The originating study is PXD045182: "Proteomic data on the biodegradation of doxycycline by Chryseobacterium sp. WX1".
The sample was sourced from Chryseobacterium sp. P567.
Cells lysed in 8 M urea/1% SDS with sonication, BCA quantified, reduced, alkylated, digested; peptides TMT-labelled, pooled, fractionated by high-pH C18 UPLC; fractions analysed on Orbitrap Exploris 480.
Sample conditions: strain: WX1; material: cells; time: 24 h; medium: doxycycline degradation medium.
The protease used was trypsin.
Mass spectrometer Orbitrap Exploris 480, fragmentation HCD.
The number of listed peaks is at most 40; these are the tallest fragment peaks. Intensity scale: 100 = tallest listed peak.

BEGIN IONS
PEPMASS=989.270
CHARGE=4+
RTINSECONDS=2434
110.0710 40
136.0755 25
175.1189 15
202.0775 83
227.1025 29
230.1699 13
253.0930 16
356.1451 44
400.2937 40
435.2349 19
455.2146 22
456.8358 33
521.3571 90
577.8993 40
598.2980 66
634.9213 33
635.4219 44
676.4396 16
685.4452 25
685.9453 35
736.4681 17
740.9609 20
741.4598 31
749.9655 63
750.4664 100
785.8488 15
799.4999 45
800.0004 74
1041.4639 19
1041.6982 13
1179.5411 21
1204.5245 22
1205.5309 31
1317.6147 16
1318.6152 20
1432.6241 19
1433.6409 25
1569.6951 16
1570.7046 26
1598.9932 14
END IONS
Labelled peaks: y1 175.1189, y3 435.2349, y4 598.2980, y8 1041.4639, y9 1204.5245, y10 1317.6147, y12 1569.6951, b3 2+ 400.2937, b4 2+ 456.8358, b5 1041.6982, b5 2+ 521.3571, b6 2+ 577.8993, b7 2+ 634.9213, b8 2+ 685.4452, b9 2+ 749.9655, b10 2+ 799.4999, b8-H2O 2+ 676.4396, b9-H2O 2+ 740.9609, int PE 227.1025, int HD 253.0930, int PEE 356.1451, int EVPE 455.2146, Imm-H 110.0710, Imm-Y 136.0755, intact tag 230.1699, b7 2+ isotope 635.4219, b8 2+ isotope 685.9453, b9-H2O 2+ isotope 741.4598, b9 2+ isotope 750.4664, b10 2+ isotope 800.0004, y9 isotope 1205.5309, y10 isotope 1318.6152, y12 isotope 1570.7046
Suggested sequence: [TMT6plex]-K[TMT6plex]VIIEINTEVPEEVYGIHDIYQAEDYPYR
Reliability: firm
Close rivals: nothing close
Monoisotopic mass: 3953.0504 Da
Share of listed intensity explained: 85%
Backbone bonds with an ion: 15 of 28
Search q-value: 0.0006
Observed mass: 3953.051 Da